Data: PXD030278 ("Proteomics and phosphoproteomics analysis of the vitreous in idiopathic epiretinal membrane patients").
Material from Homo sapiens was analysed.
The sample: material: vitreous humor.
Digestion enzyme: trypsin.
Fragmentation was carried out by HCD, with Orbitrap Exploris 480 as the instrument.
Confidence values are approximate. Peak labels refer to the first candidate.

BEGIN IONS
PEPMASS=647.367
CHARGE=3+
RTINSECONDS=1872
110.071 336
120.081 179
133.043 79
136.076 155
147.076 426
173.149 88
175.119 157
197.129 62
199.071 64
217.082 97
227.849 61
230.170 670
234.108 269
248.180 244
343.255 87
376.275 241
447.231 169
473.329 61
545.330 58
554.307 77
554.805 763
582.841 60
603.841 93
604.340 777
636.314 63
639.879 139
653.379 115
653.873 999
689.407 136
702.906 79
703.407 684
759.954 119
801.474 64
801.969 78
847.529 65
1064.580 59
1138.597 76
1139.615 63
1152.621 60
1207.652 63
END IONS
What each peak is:
- 147.076: y1
- 234.108: y2
- 636.314: b4
- 554.805: b6^2+
- 604.340: b7^2+
- 653.873: b8^2+
- 703.407: b9^2+
- 759.954: b10^2+
- 217.082: y2-NH3
- 801.474: b11-H2O^2+
- 136.076: Imm-Y
- 230.170: intact tag
- 801.969: b11-H2O^2+ isotope
Peptide call: [TMT6plex]-YGADK[TMT6plex]DVVVLTSSQ 0.90
Modifications: a TMT 6/10/11-plex tag on the N-terminus and a TMT 6/10/11-plex tag on K5 | Molecular formula: C80[13C]8H144N18[15N]2O28 | Calculated mass: 1939.0668 Da | Matched intensity: 63% | Protein's organism: Homo sapiens